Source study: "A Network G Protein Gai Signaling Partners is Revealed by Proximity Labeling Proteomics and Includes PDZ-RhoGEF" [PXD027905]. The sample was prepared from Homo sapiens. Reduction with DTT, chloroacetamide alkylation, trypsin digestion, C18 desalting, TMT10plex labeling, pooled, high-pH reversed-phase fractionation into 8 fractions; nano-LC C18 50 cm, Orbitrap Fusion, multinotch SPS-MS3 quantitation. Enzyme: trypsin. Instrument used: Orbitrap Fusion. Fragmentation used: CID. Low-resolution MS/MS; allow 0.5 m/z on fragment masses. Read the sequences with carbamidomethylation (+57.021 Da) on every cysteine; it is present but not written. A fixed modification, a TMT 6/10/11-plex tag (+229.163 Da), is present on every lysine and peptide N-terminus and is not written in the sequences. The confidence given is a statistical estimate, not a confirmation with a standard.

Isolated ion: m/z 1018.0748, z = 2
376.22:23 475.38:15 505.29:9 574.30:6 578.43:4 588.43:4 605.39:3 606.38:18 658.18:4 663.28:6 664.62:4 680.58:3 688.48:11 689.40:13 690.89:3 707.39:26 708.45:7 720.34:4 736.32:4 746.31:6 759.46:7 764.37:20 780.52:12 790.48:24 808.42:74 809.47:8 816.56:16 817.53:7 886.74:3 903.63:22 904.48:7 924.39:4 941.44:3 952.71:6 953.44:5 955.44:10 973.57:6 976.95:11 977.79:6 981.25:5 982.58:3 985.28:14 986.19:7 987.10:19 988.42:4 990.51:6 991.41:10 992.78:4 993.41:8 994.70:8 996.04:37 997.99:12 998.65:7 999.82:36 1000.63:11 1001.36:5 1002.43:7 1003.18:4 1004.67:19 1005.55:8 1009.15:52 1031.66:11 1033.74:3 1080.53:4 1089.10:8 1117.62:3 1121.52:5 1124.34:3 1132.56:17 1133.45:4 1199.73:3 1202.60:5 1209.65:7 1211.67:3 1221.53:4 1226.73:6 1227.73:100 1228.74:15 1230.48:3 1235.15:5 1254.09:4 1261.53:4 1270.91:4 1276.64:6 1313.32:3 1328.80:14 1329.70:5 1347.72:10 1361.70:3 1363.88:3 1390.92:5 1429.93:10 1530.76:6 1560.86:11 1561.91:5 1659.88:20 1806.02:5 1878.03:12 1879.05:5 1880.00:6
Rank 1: SSTTTTPVQSGANVVK - 99%
Modified residues: only the fixed ones; Chemical formula: C81[13C]8H153N21[15N]2O30; Calculated mass: 2034.1363 Da; Explained intensity: 59%; Bonds covered: 12 of 15; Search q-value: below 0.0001; Protein's organism: Homo sapiens; Measured neutral mass: 2034.135 Da; Order not shown by the fragments: S1-T3, P7-V8
Fragment assignments:
mz,ion
376.22,a2 or y1
475.38,y2
505.29,b3
574.30,y3
578.43,a4
588.43,b4-18
606.38,b4
688.48,y4
689.40,b5-18
707.39,b5
708.45,b5 M+1
759.46,y5
780.52,a6
790.48,b6-18
808.42,b6
809.47,b6 M+1
816.56,y6
817.53,y6 M+1
903.63,y7
904.48,y7 M+1
1004.67,b8
1005.55,b8 M+1
1009.15,precursor-18^2
1031.66,y8
1132.56,b9
1133.45,b9 M+1
1202.60,b10-17
1209.65,y10-18
1227.73,y10
1228.74,y10 M+1
1276.64,b11
1328.80,y11
1347.72,b12
1429.93,y12
1560.86,b14
1561.91,b14 M+1
1659.88,b15